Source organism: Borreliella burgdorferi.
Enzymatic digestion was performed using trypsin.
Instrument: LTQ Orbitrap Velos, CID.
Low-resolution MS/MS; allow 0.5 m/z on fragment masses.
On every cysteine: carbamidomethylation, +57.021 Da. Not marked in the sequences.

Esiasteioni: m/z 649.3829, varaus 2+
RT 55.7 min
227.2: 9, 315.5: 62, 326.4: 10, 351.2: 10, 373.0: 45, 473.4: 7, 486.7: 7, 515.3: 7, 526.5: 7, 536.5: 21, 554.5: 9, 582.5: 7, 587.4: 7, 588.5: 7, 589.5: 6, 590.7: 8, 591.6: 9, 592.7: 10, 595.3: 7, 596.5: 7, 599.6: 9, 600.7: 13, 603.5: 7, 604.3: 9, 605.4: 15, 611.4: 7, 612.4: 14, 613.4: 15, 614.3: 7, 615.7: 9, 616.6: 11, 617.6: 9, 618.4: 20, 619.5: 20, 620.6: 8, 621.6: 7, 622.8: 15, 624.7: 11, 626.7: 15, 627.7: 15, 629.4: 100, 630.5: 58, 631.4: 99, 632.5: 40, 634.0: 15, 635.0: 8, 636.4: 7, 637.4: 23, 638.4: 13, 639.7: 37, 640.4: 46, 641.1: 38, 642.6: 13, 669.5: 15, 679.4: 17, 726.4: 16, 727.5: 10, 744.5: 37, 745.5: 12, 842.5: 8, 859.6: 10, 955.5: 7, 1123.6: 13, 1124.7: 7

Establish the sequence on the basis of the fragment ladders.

The neutral mass of the precursor (m/z 649.3829, 2+) is 1296.751 Da.

y-ion series, C-terminus onward, starting at 19.018 (water plus a proton):
y ion 515.3: +496.3 = an unassigned stretch
y ion 629.4: +114.1 = N
y ion 744.5: +115.1 = D
y ion 859.6: +115.1 = D
Gap from the last y ion to MH+: 438.2 = an unassigned stretch

b ions read from the N-terminal end; the starting point is a proton (1.007):
b2 227.2: +226.2 = maybe E + P, or L/I + L/I; order not shown
b3 326.4: +99.2 = V
b5 554.5: +228.1 = maybe D + L/I, or E + V, or M + P, or N + N; order not shown
b6 669.5: +115.0 = D
b ion 1123.6: +454.1 = an unassigned stretch
(MH+ - H2O) less the final b ion: 156.1 = R

b 326.4 plus y 859.6 differs from the neutral mass plus two protons by 112.8 = L/I
b 1123.6 plus y 515.3 differs from the neutral mass plus two protons by 340.1 = an unassigned stretch

Combined: [gap 226.2]VLDDN[gap 340.1]R. These steps give only the mass of each gap. I and L are not distinguished.

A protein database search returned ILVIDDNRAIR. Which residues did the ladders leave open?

226.2 Da is IL, whose residues add up to 226.168.
340.1 Da is RAI, whose residues add up to 340.222.
Peptide mass: 1296.751 Da (calculated).

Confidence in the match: secure, 99%
Ion assignments: 629.4 (y5) | 315.5 (y5++) | 640.4 (prec-H2O++) | 373.0 (y6++) | 744.5 (y6) | 536.5 (b5-H2O or y9++) | 726.4 (y6-H2O) | 669.5 (b6) | 612.4 (y5-NH3) | 1123.6 (b10) | 745.5 (y6 isotope) | 326.4 (b3) | 859.6 (y7) | 554.5 (b5) | 227.2 (b2) | 842.5 (y7-NH3) | 611.4 (y5-H2O) | 1124.7 (b10 isotope) | 955.5 (y8-NH3) | 515.3 (y4) | 526.5 (a5)